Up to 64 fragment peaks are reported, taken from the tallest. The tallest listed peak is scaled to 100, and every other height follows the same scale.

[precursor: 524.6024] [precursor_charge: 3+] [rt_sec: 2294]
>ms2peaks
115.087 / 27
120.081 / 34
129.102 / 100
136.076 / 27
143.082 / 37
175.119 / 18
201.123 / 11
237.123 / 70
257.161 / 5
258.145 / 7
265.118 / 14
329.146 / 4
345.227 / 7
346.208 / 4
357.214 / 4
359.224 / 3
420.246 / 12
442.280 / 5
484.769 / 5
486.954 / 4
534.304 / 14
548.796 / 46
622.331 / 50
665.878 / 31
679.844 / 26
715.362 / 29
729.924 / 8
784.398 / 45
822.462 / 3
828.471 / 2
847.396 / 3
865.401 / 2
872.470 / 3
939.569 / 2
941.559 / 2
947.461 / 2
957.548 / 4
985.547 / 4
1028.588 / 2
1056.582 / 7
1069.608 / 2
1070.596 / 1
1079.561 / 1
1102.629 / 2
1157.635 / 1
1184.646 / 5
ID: AAADFGAEGSPRPLGR (prob. 99%)
Elemental formula: C67H106N22O22
Mass error: +0.1 ppm
Bond coverage: 9 of 15
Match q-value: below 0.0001
Source protein: Suppressor APC domain-containing protein 2 (Sapcd2, Q9D818)
Protein positions: 274-289
Protein's organism: Mus musculus
Order not shown by the fragments: G6-A7, G9-R12, L14-G15
Annotated peaks:
m/z 115.09: a2
m/z 120.08: imm(F)
m/z 143.08: b2
m/z 175.12: y1
m/z 329.15: b4
m/z 345.23: y3
m/z 420.25: y8²⁺
m/z 442.28: y4
m/z 484.77: y9²⁺
m/z 548.80: y11²⁺
m/z 622.33: y12²⁺
m/z 679.84: y13²⁺
m/z 715.36: y14²⁺
m/z 822.46: y8-NH3
m/z 1079.56: y11-NH3

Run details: Origin (species): Mus musculus. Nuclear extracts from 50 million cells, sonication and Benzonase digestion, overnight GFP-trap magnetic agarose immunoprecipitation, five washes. Recorded for this sample: material: nuclear extract; extract: GFP-trap immunoprecipitate. Cleaved with trypsin. Setup: Q Exactive HF-X, HCD.